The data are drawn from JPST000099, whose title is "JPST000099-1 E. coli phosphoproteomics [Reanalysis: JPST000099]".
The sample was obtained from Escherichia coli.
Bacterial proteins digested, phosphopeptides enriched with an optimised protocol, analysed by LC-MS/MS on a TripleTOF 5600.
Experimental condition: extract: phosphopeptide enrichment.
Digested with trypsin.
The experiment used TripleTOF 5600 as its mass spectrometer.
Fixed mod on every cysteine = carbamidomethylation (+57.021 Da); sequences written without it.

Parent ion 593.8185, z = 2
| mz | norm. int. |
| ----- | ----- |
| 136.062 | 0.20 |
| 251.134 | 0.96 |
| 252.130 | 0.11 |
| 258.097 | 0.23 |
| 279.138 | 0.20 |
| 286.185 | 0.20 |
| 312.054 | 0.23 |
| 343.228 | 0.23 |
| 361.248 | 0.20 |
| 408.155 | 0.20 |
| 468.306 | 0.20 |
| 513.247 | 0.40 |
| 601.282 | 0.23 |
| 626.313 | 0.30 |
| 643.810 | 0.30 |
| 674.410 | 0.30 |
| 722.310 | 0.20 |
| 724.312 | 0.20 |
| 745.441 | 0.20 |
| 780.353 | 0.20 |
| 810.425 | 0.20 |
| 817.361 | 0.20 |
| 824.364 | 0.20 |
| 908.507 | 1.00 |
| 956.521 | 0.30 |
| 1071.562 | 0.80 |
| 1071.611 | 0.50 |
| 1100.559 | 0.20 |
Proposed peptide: [+28.0313]-SYYALAESVK[+28.0313] (0.90)
Mods: dimethylation on the N-terminus and dimethylation on K10
Calculated mass: 1185.6281 Da
Explained intensity: 37%
Source protein: Tryptophanase (tnaA, Q8XB34)
Neutral mass: 1185.622 Da
Residues whose order the peaks leave open: A6-E7, S8-K10
Annotated peaks:
  908.507 y8
  1071.562 y9
  626.313 b5
  674.410 y6
  343.228 y3-18
  279.138 b2
  361.248 y3
  745.441 y7